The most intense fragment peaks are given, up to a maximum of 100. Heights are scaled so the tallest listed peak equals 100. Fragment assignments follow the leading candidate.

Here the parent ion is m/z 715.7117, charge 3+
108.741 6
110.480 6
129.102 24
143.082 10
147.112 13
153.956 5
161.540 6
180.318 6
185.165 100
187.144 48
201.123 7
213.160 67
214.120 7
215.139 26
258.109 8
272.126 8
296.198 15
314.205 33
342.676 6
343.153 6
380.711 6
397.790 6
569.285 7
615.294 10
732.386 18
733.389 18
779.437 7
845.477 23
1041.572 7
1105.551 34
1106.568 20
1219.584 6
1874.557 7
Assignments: 129.102 = y1-H2O | 147.112 = y1 | 185.165 = a2 | 187.144 = int TL-CO | 201.123 = int VT | 213.160 = b2 | 214.120 = int VN | 215.139 = int TL | 272.126 = int GDV | 296.198 = b3-H2O | 314.205 = b3 | 1041.572 = y12-CH4SO | 1105.551 = y12
Rank 1: IVTLEGDVVNPGGSM(ox)TGGAVKK
Assignment confidence: tentative, 60%
Measured neutral mass: 2144.113 Da

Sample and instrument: The biological material was derived from Bacillus subtilis subsp. subtilis str. 168. The proteins underwent trypsin digestion. These spectra were measured on Q Exactive.